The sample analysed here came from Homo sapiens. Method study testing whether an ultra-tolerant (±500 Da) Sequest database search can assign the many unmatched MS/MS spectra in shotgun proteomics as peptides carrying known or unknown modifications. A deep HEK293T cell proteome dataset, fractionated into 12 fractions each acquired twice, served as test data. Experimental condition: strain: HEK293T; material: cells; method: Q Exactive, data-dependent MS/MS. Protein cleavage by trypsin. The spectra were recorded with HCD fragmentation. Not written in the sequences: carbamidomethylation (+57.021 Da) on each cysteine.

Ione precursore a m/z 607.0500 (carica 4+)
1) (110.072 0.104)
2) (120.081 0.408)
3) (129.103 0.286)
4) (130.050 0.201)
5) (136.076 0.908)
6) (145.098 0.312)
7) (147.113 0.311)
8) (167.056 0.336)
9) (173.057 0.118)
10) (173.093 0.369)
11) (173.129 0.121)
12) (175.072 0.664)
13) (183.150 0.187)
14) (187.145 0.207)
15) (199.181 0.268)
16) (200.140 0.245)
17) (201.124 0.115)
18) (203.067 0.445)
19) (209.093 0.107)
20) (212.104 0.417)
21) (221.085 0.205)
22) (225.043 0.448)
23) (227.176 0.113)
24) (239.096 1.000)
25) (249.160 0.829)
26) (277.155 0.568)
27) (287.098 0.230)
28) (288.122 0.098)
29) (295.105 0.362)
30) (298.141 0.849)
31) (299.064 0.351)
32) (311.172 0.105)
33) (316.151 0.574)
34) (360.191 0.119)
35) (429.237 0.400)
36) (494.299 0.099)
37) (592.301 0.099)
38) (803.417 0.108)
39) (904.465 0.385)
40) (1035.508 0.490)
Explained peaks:
m/z 147.11: y1
m/z 803.42: y6
m/z 904.47: y7
m/z 1035.51: y8
m/z 203.07: b2
m/z 316.15: b3
m/z 429.24: b4
m/z 592.30: b5
m/z 129.10: y1-H2O
m/z 298.14: b3-H2O
m/z 175.07: a2
m/z 145.10: internal-TA-CO
m/z 173.09: internal-TA
m/z 173.13: internal-SI-CO
m/z 199.18: internal-II-CO
m/z 201.12: internal-SI
m/z 227.18: internal-II
m/z 249.16: internal-IY-CO
m/z 277.16: internal-IY
m/z 288.12: internal-TAD
m/z 110.07: imm H
m/z 120.08: imm F
m/z 136.08: imm Y
Leading candidate: DSIIYLTADSPN[Deamidated]VMTTFRHDK, strong
Elemental formula: C106H165N27O36S
Explained intensity: 65%
Backbone bonds with an ion: 8 of 20
Organism: Homo sapiens
Observed mass: 2424.171 Da